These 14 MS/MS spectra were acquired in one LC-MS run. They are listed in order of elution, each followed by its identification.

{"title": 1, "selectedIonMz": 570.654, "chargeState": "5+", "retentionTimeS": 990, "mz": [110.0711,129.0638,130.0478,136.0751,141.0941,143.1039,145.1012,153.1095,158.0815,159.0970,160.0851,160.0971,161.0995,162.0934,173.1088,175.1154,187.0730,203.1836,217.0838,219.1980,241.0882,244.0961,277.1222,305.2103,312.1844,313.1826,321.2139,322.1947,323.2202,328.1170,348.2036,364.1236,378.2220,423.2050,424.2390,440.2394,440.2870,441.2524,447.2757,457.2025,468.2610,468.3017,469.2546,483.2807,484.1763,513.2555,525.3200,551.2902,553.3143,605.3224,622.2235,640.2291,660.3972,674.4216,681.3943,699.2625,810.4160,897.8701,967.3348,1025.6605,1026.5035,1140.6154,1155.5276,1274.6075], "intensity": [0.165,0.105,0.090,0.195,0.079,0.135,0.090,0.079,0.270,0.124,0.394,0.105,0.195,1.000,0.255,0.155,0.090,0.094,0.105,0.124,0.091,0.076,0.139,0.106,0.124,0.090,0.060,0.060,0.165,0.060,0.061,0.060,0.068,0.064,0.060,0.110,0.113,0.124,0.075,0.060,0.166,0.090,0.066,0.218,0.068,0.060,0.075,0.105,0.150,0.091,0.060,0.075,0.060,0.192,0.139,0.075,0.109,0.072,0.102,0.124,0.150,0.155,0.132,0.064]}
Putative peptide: (+304.21)-YTDQGGEEEEDHESEEQLQHR - highly likely, 90%
Calculated mass: 2848.2327 Da
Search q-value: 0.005
Species: Felis catus
Residues the ladder does not order: Y1-E7, E8-H12, S14-E15, E16-Q17, Q19-H20
Peak labels: {"immonium H": 110.0711, "immonium Y": 136.0751, "y1": 175.1154, "tag ion": 305.2103, "y3-NH3": 423.2050, "y3": 440.2394, "y4": 553.3143, "y6": 810.4160, "y14 2+": 897.8701, "y8": 1026.5035, "y9": 1155.5276}

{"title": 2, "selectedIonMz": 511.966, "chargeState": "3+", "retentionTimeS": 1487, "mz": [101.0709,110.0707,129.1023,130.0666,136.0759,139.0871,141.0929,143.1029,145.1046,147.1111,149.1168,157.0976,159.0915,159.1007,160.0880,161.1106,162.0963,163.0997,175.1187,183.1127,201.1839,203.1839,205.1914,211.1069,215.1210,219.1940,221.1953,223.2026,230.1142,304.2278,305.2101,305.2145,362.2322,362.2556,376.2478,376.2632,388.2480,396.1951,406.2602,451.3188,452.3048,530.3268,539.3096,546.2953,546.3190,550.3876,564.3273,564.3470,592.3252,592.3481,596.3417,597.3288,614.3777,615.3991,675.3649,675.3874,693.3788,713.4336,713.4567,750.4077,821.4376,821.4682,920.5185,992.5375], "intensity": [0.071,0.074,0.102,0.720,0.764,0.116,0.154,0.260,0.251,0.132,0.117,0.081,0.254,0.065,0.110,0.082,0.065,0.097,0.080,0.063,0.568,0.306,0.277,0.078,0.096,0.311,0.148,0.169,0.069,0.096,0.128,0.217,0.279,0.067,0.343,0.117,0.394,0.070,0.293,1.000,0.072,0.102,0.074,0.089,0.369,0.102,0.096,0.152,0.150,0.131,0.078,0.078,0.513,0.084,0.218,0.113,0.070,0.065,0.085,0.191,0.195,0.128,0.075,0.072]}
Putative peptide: (+304.21)-TWTQVYK(+304.21) - almost certain, 98%
Calculated mass: 1532.8812 Da
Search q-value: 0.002
Species: Felis catus
Residues the ladder does not order: none
Peak labels: {"immonium Q": 101.0709, "immonium Y": 136.0759, "immonium W": 159.0915, "tag ion": 305.2145, "b1": 406.2602, "y1": 451.3188, "a2": 564.3470, "b2": 592.3481, "y2": 614.3777, "b3-H2O": 675.3874, "b3": 693.3788, "y3": 713.4567, "b4": 821.4376, "b5": 920.5185}

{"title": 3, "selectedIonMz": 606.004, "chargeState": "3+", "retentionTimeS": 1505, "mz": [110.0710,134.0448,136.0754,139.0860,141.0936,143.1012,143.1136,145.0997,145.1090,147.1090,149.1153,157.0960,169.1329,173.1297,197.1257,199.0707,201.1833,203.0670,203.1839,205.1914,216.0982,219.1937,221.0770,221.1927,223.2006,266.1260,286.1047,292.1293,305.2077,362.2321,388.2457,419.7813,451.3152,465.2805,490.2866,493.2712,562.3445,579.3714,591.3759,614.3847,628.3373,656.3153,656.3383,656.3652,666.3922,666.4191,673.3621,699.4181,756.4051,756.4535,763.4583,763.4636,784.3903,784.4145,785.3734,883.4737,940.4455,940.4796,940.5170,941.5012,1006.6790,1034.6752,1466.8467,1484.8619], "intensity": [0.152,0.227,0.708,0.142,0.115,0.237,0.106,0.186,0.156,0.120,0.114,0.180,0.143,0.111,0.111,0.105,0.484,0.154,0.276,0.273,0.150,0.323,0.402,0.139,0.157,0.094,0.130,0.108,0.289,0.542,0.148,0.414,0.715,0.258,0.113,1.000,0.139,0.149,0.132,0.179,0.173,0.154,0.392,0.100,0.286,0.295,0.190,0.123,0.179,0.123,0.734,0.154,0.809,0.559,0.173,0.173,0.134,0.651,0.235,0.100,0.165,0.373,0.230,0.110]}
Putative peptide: (+304.21)-GMYQVGLPSQK(+304.21) - highly likely, 90%
Calculated mass: 1815.0174 Da
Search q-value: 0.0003
Species: Felis catus
Residues the ladder does not order: P8-S9
Peak labels: {"immonium Y": 136.0754, "b1": 362.2321, "y1": 451.3152, "a2": 465.2805, "b2": 493.2712, "y2-NH3": 562.3445, "y2": 579.3714, "a3": 628.3373, "b3": 656.3383, "y4": 763.4636, "b4": 784.3903, "b5": 883.4737, "b6": 940.4796}

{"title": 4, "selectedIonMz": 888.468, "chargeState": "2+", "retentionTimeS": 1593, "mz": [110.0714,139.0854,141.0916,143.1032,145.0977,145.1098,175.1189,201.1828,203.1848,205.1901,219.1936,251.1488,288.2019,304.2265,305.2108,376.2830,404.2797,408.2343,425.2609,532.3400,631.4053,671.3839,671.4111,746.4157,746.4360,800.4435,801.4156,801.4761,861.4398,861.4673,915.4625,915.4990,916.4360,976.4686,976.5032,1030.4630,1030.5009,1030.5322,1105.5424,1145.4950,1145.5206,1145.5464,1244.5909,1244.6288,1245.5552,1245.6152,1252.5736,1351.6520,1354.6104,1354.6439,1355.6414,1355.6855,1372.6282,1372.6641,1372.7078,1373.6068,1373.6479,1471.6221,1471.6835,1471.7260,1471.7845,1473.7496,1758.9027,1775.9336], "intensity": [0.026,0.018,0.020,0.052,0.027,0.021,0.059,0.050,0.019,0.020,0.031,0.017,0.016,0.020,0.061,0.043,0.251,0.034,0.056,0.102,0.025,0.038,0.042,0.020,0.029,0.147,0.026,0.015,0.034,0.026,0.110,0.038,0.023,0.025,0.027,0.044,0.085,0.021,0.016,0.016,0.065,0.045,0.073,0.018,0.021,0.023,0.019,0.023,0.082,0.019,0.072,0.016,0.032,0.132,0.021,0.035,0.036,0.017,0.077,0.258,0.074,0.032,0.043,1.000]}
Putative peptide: (+304.21)-VQVDDDEFVHIR - almost certain, 99%
Calculated mass: 1774.9157 Da
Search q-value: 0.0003
Species: Felis catus
Residues the ladder does not order: F8-V9
Peak labels: {"immonium H": 110.0714, "y1": 175.1189, "y2": 288.2019, "tag ion": 305.2108, "a1": 376.2830, "b1": 404.2797, "y3-NH3": 408.2343, "y3": 425.2609, "b2": 532.3400, "b3": 631.4053, "y5": 671.4111, "b4": 746.4360, "y6": 800.4435, "b11 2+": 801.4156, "b5": 861.4673, "y7": 915.4625, "b6": 976.5032, "y8": 1030.5009, "b7": 1105.5424, "y9": 1145.5206, "y10": 1244.5909, "b9": 1351.6520, "y11-H2O": 1354.6439, "y11-NH3": 1355.6414, "y11": 1372.6641, "b10-NH3": 1471.6835, "p": 1775.9336}

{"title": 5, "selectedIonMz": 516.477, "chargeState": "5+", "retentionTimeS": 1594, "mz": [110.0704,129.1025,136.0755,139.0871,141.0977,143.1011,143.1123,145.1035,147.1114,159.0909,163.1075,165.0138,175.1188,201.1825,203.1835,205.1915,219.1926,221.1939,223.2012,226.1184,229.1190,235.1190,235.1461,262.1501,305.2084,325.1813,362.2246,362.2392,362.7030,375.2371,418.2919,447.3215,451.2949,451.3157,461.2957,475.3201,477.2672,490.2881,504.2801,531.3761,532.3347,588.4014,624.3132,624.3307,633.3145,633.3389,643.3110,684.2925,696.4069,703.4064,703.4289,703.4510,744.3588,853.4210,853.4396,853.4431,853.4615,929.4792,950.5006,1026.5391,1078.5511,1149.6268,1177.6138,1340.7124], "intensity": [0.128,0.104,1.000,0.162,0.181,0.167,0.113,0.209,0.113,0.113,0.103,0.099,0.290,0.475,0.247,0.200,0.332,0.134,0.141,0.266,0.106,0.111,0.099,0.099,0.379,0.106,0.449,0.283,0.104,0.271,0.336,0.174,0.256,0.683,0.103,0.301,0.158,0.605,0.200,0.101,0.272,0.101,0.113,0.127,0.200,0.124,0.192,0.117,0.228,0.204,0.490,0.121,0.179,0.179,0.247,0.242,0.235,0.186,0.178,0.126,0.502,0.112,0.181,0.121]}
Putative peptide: (+304.21)-GQPHEPQVYVLPPAQEELSR - almost certain, 99%
Calculated mass: 2577.3494 Da
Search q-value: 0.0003
Residues the ladder does not order: P3-H4, V10-L11, P13-Q15
Peak labels: {"immonium H": 110.0704, "immonium Y": 136.0755, "y1": 175.1188, "y2": 262.1501, "b1": 362.2392, "b4 2+": 362.7030, "y3": 375.2371, "b2": 490.2881, "y4": 504.2801, "y5": 633.3145, "y6-NH3": 744.3588, "b5": 853.4431, "y8": 929.4792, "b6": 950.5006, "y9": 1026.5391, "b7": 1078.5511, "a8": 1149.6268, "b8": 1177.6138, "b9": 1340.7124}

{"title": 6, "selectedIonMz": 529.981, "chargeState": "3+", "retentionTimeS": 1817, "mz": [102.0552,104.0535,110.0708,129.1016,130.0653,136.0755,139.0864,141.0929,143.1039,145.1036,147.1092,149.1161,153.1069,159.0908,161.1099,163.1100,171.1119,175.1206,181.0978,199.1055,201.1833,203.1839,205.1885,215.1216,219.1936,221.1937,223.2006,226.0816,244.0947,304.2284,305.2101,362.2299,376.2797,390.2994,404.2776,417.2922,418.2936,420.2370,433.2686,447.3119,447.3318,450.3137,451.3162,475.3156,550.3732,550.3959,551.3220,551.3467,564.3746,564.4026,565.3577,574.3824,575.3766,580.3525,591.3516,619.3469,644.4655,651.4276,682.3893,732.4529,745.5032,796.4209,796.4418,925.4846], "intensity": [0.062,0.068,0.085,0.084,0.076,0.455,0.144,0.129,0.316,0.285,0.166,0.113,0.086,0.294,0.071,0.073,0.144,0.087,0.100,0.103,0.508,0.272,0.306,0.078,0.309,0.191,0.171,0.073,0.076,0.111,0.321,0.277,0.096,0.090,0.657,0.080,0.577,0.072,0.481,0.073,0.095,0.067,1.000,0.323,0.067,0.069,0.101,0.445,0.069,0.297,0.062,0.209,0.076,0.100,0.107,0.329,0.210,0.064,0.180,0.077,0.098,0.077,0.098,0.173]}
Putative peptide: (+304.21)-VFMNEVIK(+304.21) - almost certain, 99%
Calculated mass: 1586.9316 Da
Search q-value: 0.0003
Species: Felis catus
Residues the ladder does not order: none
Peak labels: {"immonium E": 102.0552, "immonium M": 104.0535, "tag ion": 305.2101, "a1": 376.2797, "b1": 404.2776, "y1": 451.3162, "b2": 551.3467, "y2": 564.4026, "b3": 682.3893, "b4": 796.4418, "b5": 925.4846}

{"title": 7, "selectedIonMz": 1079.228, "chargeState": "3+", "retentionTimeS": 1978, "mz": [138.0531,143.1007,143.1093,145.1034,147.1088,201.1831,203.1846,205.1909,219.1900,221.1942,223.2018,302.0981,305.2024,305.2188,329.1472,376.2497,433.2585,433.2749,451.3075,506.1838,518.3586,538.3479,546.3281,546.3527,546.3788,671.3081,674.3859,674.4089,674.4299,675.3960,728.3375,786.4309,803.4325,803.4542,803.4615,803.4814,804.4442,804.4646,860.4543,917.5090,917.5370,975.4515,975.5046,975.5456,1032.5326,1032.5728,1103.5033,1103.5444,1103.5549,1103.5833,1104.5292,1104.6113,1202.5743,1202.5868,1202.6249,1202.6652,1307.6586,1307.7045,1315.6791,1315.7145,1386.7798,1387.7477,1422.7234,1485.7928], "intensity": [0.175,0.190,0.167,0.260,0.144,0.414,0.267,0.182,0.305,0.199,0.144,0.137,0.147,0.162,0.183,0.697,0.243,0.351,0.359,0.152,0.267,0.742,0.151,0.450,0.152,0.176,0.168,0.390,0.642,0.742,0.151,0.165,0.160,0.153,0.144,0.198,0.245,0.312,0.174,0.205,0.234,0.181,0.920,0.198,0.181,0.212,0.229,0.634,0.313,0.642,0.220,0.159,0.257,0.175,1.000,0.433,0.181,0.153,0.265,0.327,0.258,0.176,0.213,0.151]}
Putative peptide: (+304.21)-AGLQEGDQVLAVNDVDFQDIEHSK(+304.21) - almost certain, 99%
Calculated mass: 3234.6618 Da
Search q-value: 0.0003
Species: Felis catus
Residues the ladder does not order: G6-D7, N13-V15, F17-Q18, S23-K24
Peak labels: {"int EGD": 302.0981, "int VND": 329.1472, "b1": 376.2497, "b2": 433.2749, "int DFQD": 506.1838, "a3": 518.3586, "y2": 538.3479, "b3": 546.3527, "b4": 674.4089, "y3": 675.3960, "b5-NH3": 786.4309, "b5": 803.4542, "y4": 804.4442, "y5": 917.5370, "b7": 975.5046, "y6": 1032.5728, "b8": 1103.5549, "b9": 1202.6249, "y8": 1307.7045, "b10": 1315.7145, "b11": 1386.7798, "y9": 1422.7234, "b12": 1485.7928}

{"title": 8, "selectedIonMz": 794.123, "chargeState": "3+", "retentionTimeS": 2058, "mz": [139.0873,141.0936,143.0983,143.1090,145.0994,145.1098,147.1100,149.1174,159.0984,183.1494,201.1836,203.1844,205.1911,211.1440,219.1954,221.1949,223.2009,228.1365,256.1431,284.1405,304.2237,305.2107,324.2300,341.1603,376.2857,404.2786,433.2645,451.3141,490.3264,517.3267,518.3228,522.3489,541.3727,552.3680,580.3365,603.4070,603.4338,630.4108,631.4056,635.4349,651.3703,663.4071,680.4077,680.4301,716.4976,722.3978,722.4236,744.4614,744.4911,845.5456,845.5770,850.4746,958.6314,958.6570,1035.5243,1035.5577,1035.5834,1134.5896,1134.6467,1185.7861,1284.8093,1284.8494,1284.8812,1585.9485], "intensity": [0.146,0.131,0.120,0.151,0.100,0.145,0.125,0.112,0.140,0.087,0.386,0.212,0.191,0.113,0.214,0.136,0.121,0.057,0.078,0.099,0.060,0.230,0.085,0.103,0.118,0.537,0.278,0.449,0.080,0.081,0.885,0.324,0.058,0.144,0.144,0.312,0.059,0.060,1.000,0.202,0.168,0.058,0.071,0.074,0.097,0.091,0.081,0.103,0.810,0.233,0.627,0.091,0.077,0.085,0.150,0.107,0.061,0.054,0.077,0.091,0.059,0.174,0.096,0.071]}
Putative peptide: (+304.21)-QFAAQANVIGPWIQTK(+304.21) - highly likely, 90%
Calculated mass: 2379.3524 Da
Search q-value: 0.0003
Species: Felis catus
Residues the ladder does not order: A6-N7, V8-I13
Peak labels: {"tag ion": 305.2107, "b1": 433.2645, "y1": 451.3141, "y2": 552.3680, "b2": 580.3365, "b3": 651.3703, "y3-NH3": 663.4071, "y3": 680.4301, "b4": 722.4236, "b5": 850.4746, "b7": 1035.5577}

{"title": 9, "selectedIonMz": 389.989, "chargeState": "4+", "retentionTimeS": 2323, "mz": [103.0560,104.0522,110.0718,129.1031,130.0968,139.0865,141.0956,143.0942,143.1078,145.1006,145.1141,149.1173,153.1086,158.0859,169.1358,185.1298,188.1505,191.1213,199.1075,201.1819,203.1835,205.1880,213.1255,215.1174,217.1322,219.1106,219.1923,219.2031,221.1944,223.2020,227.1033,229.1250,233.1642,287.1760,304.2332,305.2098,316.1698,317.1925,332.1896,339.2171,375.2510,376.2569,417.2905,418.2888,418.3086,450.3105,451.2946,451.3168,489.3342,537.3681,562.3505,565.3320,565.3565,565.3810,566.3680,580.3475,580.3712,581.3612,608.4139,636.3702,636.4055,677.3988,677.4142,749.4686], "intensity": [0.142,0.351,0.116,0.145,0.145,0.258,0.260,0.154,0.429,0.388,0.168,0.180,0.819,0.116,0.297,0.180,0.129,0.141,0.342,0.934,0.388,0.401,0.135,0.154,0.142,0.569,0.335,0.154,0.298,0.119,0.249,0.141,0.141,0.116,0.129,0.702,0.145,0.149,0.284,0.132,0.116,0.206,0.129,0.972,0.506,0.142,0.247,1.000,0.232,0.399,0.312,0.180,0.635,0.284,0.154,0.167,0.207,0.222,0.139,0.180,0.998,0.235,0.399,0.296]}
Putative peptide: (+304.21)-IFALMPEK(+304.21) - almost certain, 99%
Calculated mass: 1555.9257 Da
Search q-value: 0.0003
Species: Felis catus
Residues the ladder does not order: L4-M5
Peak labels: {"immonium M": 104.0522, "int ALM": 316.1698, "y3 2+": 339.2171, "b1": 418.2888, "y1": 451.3168, "a2": 537.3681, "y2-H2O": 562.3505, "b2": 565.3565, "y2": 580.3712, "a3": 608.4139, "b3": 636.4055, "y3": 677.4142}

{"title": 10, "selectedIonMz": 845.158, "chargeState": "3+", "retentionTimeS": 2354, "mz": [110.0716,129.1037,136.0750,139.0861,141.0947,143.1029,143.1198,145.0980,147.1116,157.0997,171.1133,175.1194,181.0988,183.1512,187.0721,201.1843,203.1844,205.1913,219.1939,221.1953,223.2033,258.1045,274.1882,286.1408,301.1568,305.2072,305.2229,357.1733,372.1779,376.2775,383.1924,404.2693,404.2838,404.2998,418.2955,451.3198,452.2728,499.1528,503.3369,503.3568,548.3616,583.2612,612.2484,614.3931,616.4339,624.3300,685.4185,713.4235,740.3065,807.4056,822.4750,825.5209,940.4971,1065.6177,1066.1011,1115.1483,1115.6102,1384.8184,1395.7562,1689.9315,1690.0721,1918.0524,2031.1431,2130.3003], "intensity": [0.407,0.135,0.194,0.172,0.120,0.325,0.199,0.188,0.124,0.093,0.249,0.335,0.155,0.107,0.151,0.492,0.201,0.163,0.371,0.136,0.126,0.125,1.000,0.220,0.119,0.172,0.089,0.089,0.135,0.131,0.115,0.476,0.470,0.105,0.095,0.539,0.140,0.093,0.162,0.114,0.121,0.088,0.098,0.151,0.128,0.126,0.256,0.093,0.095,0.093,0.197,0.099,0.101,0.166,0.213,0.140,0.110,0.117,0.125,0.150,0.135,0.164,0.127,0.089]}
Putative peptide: (+304.21)-VVLPTRPAPPTVEQILEDVR - highly likely, 90%
Calculated mass: 2532.4582 Da
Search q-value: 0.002
Species: Felis catus
Residues the ladder does not order: P4-A8, P9-D18
Peak labels: {"y1": 175.1194, "y2": 274.1882, "b1": 404.2838, "b2": 503.3568, "b3": 616.4339, "y19 2+": 1065.6177, "y12": 1395.7562, "y17": 1918.0524, "y18": 2031.1431}

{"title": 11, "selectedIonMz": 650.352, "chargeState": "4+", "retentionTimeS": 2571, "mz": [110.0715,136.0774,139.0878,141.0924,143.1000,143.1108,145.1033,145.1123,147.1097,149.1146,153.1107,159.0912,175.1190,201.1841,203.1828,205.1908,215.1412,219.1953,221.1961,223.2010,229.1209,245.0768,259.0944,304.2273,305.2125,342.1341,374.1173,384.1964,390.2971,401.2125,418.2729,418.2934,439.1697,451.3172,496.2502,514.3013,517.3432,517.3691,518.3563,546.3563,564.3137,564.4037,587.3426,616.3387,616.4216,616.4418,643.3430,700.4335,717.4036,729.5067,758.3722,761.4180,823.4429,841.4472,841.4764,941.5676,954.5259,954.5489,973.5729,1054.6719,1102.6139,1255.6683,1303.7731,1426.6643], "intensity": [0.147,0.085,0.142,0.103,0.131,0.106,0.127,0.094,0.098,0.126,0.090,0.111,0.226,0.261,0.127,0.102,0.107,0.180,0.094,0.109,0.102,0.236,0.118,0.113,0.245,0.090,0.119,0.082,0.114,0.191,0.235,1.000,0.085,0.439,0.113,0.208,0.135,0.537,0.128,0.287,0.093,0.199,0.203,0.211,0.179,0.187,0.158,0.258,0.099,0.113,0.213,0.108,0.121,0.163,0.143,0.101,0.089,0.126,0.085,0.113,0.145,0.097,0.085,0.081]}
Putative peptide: (+304.21)-IQPMATLFHWDLPQALQER - highly likely, 90%
Calculated mass: 2597.3731 Da
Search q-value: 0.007
Species: Felis catus
Residues the ladder does not order: P3-D11, P13-Q14, A15-E18
Peak labels: {"immonium H": 110.0715, "immonium W": 159.0912, "y1": 175.1190, "tag ion": 305.2125, "a1": 390.2971, "b1": 418.2934, "int HWD": 439.1697, "a2": 518.3563, "b2": 546.3563, "y5": 616.3387, "y7-H2O": 823.4429, "y7": 841.4472, "y8": 954.5259}

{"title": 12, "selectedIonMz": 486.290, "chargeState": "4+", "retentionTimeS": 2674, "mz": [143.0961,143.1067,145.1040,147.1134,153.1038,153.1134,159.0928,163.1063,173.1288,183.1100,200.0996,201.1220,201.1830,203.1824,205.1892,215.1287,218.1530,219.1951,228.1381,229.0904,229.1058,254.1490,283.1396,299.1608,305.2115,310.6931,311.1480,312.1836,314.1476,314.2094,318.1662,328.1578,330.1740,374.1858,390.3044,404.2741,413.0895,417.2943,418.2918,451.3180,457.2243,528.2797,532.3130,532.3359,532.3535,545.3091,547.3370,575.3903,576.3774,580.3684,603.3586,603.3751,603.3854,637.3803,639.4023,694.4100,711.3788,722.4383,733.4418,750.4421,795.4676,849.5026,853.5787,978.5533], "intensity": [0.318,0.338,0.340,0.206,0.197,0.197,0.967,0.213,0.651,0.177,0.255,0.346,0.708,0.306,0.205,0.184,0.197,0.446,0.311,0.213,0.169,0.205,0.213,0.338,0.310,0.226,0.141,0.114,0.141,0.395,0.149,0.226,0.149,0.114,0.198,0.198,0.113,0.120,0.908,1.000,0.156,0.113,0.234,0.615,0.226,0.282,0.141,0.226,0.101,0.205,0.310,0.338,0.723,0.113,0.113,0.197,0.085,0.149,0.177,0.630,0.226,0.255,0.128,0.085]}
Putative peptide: (+304.21)-INAFVQAVTGWK(+304.21) - almost certain, 99%
Calculated mass: 1941.1297 Da
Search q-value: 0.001
Species: Felis catus
Residues the ladder does not order: Q6-V8, G10-W11
Peak labels: {"immonium W": 159.0928, "tag ion": 305.2115, "y2-NH3 2+": 310.6931, "a1": 390.3044, "b1": 418.2918, "y1": 451.3180, "b2": 532.3359, "a3": 575.3903, "b3": 603.3751, "y3": 694.4100, "b4": 750.4421, "y4": 795.4676, "b5": 849.5026}

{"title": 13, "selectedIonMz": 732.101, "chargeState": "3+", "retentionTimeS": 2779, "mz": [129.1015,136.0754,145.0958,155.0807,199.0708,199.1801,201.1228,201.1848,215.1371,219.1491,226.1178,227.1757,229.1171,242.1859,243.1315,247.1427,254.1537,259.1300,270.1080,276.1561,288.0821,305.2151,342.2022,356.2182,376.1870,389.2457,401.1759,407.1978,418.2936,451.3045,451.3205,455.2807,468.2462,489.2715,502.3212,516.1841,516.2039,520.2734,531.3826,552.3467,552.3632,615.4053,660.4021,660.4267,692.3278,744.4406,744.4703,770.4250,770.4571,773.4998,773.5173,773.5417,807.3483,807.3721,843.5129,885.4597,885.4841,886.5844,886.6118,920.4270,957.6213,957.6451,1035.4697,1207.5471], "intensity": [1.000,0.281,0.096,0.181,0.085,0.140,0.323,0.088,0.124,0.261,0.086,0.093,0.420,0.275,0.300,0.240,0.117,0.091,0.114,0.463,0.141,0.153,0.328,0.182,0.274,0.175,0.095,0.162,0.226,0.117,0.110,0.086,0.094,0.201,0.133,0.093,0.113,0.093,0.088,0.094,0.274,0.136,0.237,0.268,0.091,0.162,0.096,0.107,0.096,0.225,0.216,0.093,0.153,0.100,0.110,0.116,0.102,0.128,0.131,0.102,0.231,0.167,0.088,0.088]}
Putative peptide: (+304.21)-ILELLAPGVVDSMTK(+304.21) - almost certain, 99%
Calculated mass: 2193.2904 Da
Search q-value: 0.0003
Species: Felis catus
Residues the ladder does not order: P7-V10
Peak labels: {"y3 2+": 342.2022, "b1": 418.2936, "y1": 451.3205, "b2": 531.3826, "y2": 552.3632, "b3": 660.4267, "y4": 770.4250, "b4": 773.4998, "y5": 885.4597, "b5": 886.5844, "b6": 957.6213}

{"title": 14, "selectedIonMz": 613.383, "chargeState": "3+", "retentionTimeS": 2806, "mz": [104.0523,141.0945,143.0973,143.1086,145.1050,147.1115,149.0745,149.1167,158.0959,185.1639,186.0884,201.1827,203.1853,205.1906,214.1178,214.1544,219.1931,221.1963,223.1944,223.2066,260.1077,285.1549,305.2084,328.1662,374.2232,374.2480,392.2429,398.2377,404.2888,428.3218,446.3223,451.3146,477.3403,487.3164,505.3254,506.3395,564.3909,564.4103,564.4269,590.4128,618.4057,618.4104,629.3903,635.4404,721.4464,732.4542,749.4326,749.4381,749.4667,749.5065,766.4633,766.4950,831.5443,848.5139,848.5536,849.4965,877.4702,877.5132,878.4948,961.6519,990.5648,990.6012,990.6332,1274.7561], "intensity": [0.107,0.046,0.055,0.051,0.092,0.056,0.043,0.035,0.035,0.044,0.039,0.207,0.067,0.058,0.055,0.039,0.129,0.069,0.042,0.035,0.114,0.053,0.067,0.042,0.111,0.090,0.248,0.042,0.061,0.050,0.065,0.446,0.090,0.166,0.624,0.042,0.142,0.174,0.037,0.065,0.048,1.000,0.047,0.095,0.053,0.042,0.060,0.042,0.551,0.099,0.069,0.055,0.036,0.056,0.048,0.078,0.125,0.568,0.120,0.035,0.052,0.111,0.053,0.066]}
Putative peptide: (+304.21)-SIIMQIVNALK(+304.21) - almost certain, 99%
Calculated mass: 1837.1320 Da
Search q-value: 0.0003
Species: Felis catus
Residues the ladder does not order: V7-N8
Peak labels: {"immonium M": 104.0523, "int NA": 186.0884, "int VN": 214.1178, "int MQ": 260.1077, "int VNA": 285.1549, "b1": 392.2429, "int IVNA": 398.2377, "y1": 451.3146, "a2": 477.3403, "b2-H2O": 487.3164, "b2": 505.3254, "y2": 564.4103, "a3": 590.4128, "b3": 618.4104, "y3": 635.4404, "y4-NH3": 732.4542, "b4": 749.4667, "y5": 848.5536, "b5": 877.5132, "y6": 961.6519, "b6": 990.6012, "b9": 1274.7561}

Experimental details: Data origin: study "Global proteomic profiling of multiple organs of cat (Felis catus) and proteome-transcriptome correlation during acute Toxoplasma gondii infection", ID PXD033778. organism=Felis catus. Recorded for this sample: time: 7 days post-infection. Protease used: trypsin. Mass spectrometer used: TripleTOF 5600.